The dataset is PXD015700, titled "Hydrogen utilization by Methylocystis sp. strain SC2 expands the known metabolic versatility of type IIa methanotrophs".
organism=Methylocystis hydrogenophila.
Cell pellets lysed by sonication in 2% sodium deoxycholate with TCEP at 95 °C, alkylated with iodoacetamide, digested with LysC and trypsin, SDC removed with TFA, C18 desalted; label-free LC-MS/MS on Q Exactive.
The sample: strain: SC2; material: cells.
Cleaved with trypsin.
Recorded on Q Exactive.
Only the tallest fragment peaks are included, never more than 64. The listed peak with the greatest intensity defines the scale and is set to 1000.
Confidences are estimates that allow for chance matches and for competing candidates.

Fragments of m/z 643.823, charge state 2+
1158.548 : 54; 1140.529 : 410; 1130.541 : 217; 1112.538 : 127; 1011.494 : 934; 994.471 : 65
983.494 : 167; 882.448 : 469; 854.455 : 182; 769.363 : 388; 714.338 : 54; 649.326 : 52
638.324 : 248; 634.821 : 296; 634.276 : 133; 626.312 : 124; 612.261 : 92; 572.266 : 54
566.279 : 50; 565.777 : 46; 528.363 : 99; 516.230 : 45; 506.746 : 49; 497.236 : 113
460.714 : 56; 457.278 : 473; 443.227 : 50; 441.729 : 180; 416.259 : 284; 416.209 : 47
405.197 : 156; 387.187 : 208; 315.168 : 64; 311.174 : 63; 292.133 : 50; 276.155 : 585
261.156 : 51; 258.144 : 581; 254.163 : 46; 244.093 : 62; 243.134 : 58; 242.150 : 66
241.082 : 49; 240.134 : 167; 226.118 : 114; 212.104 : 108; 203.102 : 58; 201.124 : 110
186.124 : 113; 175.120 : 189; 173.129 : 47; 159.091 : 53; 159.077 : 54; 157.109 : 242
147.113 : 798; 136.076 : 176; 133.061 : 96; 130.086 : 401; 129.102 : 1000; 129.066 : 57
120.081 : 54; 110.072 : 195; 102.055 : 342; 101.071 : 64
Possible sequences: {"RPPSAEMLEEK": 0.99}
Elemental formula: C54H91N15O19S; Protein: Beta-ketoacyl-[acyl-carrier-protein] synthase III (fabH, A0ABX6EJK7); Position in protein: 201-211; Order not shown by the fragments: P3-E6
Peak annotations: 102.055: immonium E | 129.102: y(1)-H2O | 130.086: y(1)-NH3 | 147.113: y(1) | 159.077: int(SA) | 243.134: int(LE) | 254.163: b(2) | 258.144: y(2)-H2O | 276.155: y(2) | 387.187: y(3)-H2O | 405.197: y(3) | 441.729: b(8)++ | 497.236: b(9)-H2O++ | 565.777: y(10)++ | 566.279: y(10)++ iso1 | 634.821: precursor-H2O++ | 638.324: b(6) | 649.326: y(5) | 769.363: b(7) | 854.455: a(8) | 882.448: b(8) | 983.494: a(9) | 994.471: b(9)-NH3 | 1011.494: b(9) | 1112.538: y(10)-H2O | 1130.541: y(10) | 1140.529: b(10)